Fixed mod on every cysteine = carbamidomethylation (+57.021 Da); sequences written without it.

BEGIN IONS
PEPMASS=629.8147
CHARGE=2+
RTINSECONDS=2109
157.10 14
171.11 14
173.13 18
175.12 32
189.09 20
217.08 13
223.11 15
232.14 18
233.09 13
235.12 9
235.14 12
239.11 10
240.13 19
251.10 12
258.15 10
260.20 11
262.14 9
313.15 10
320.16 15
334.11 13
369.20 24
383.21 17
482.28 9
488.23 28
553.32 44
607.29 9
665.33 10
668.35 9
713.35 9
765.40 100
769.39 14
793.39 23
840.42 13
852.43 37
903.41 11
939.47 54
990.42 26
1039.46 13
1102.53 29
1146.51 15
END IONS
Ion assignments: none
Best match: not identified
Observed mass: 1257.615 Da

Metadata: Cleavage enzyme: trypsin. Acquired on Q Exactive.